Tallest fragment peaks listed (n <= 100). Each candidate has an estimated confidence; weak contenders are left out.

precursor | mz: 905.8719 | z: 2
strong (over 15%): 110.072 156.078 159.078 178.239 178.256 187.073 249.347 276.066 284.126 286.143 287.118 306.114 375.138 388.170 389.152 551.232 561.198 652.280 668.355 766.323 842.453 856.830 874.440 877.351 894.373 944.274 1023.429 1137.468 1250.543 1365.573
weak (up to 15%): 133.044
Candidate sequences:
* GEVC[+57.0215]DLNEQNTYTMH (prob. 0.99)
Cleavages seen: 14 of 14 | Taxon: Caenorhabditis elegans | Measured neutral mass: 1809.729 Da | Residues whose order the peaks leave open: none
Ion assignments: 110.072 (immonium H), 133.044 (immonium C(cam)), 156.078 (y1), 159.078 (a2), 187.073 (b2), 276.066 (internal C[+57.0215]D), 286.143 (b3), 287.118 (y2), 375.138 (internal VC[+57.0215]D), 388.170 (y3), 389.152 (internal EVC[+57.0215]), 551.232 (y4), 561.198 (b5), 652.280 (y5), 766.323 (y6), 877.351 (y14(2+)), 894.373 (y7), 1023.429 (y8), 1137.468 (y9), 1250.543 (y10), 1365.573 (y11)

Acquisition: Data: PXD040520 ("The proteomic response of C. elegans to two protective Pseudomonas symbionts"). Origin (species): Caenorhabditis elegans. The study asks how two protective Pseudomonas isolates from the natural C. elegans microbiota change the host proteome. Wild-type worms were raised on peptone-free medium plates with lawns of P. lurida MYb11, P. fluorescens MYb115 or the control E. coli OP50, and were harvested as young adults, with four biological replicates per diet. Conditions of this sample: material: whole body; genotype: wild type; treatment: Pseudomonas lurida MYb11; time: 12 h post L4 (young adult); medium: peptone-free medium plates. Peptides were produced with trypsin as the protease. Acquired on Orbitrap Fusion Lumos with HCD.